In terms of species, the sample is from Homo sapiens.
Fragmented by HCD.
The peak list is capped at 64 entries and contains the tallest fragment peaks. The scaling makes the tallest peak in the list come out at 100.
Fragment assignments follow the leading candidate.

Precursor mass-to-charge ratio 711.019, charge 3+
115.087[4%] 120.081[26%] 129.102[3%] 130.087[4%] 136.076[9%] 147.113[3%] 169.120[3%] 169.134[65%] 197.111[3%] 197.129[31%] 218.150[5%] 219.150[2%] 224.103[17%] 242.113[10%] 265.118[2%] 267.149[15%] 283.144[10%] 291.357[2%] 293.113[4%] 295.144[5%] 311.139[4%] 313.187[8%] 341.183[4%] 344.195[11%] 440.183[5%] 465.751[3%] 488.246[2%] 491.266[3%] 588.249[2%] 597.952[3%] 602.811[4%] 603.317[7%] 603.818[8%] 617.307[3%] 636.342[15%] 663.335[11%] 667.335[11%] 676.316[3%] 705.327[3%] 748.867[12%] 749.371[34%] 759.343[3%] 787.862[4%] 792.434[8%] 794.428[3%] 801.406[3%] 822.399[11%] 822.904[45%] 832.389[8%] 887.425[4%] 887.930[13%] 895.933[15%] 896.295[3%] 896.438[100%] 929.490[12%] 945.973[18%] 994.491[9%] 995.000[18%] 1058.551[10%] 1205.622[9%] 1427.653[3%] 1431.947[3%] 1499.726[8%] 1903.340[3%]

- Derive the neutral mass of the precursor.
  2130.035 Da; that is (m/z − 1.00728) times 3.

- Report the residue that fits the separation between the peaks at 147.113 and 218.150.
  The distance between the peaks is 71.037, which fits the residue mass of alanine (A), 71.037.

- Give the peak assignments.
  y1 = 147.11; y2 = 218.15; y7 = 792.43; y8 = 929.49; y10 2+ = 602.81; y11 2+ = 667.34; y12 2+ = 748.87; y13 2+ = 822.40; y14 2+ = 895.93; b3 = 242.11; b4 = 341.18; b5 = 488.25; y1-H2O = 129.10; y1-NH3 = 130.09; y14-NH3 2+ = 887.43; b3-H2O = 224.10; b6-H2O = 617.31; a4 = 313.19; int PVF = 344.20; int FYE = 440.18; int PVFF = 491.27; immonium F = 120.08; immonium Y = 136.08

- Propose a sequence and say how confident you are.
  GSPVFFYEFQHRPSSFAK
Confidence: confident

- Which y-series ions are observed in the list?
  y1, y2, y7, y8, y10, y11, y12, y13 and y14.

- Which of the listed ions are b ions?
  b3, b4 and b5.

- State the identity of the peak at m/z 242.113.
  Assignment for m/z 242.113: b3, i.e. the first 3 residues (GSP), charge 1+.